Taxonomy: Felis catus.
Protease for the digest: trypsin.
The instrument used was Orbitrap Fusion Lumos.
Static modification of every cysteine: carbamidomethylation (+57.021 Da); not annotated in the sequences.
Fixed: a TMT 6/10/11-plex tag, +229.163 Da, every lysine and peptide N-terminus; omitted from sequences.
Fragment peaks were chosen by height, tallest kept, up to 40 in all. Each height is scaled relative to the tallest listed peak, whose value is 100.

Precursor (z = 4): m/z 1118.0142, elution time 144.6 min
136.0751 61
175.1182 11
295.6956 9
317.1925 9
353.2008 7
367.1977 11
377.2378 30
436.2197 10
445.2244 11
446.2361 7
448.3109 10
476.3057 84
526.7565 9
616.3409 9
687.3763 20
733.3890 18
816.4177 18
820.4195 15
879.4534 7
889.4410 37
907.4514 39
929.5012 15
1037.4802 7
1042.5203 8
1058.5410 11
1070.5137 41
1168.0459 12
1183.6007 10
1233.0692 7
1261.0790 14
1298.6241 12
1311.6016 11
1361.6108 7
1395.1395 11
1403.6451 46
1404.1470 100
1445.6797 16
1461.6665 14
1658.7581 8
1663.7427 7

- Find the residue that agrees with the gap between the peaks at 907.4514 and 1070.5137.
  Gap 163.0623: tyrosine (Y), residue mass 163.0633.

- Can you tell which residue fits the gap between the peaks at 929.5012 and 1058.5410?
  The peaks are 129.0398 apart, matching glutamate (E) with residue mass 129.0426.

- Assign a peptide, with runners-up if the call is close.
  FVPCSSYIDSYDPSTGEVYCRVPDSGNEEIEAAVEAAR
Confidence in the match: confident, 99%
Competing matches: none found

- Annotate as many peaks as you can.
  Y immonium = 136.0751, y1 = 175.1182, y3 = 317.1925, b1 = 377.2378, y4 = 446.2361, a2 = 448.3109, b2 = 476.3057, y6 = 616.3409, y7 = 687.3763, b4 = 733.3890, y8 = 816.4177, b5 = 820.4195, a6 = 879.4534, b6-H2O = 889.4410, b6 = 907.4514, y9 = 929.5012, a7 = 1042.5203, y10 = 1058.5410, b7 = 1070.5137, y21^2+ = 1168.0459, b8 = 1183.6007, y23^2+ = 1261.0790, b9 = 1298.6241, y24^2+ = 1311.6016, y26-NH3^2+ = 1395.1395, y26^2+ = 1403.6451, y26^2+ isotope = 1404.1470, y14 = 1445.6797, b12 = 1663.7427

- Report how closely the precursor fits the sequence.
  Theoretical m/z = 1118.0151, thus error = -0.8 ppm.

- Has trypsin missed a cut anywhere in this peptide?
  Yes, 1: after R21.

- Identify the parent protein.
  Aldehyde dehydrogenase domain-containing protein (ALDH8A1, A0ABI7X8L8), residues 49 to 86.

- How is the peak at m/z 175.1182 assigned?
  The ion y1 gives the peak at m/z 175.1182; it corresponds to the last residue (R), charge 1+.